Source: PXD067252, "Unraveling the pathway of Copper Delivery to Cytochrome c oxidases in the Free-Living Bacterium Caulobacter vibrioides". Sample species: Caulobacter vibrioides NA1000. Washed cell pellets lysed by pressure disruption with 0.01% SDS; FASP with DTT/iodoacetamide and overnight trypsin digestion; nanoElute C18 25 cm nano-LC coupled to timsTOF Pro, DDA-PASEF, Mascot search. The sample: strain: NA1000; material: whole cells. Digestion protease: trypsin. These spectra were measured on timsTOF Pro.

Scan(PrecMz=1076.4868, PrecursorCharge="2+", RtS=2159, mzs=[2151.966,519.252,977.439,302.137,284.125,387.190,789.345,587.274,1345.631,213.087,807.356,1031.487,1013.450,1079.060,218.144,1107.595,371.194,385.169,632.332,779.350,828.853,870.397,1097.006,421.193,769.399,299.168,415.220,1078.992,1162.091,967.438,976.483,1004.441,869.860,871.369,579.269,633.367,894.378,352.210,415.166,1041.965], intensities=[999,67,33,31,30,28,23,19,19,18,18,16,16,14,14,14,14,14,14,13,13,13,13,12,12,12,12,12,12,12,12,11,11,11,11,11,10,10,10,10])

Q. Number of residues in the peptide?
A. Length: 19 residues.

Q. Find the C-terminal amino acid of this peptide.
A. Lysine, i.e. K.

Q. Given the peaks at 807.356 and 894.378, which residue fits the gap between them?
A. Peak-to-peak difference 87.022; matches serine (S), residue mass 87.032.

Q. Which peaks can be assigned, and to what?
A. y4 (519.252); y5 (632.332); y6 (769.399); y9^2+ (579.269); y11 (1345.631); b3 (302.137); b4 (415.220); b6 (587.274); b8 (807.356); b9 (894.378); y17-18^2+ (967.438); b3-18 (284.125); b8-18 (789.345); b10-18 (977.439); parent (2151.966)

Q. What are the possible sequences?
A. AETIGDGYSTQEMHLWDAK, 99%

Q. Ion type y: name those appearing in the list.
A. y4, y5, y6, y9 and y11.

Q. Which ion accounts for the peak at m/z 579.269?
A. m/z 579.269 is due to y9^2+, that is, the last 9 residues (QEMHLWDAK), charge 2+.

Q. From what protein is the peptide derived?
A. Acyl-CoA thioesterase II (CCNA_02557, A0A0H3CCF3), residues 229 to 247.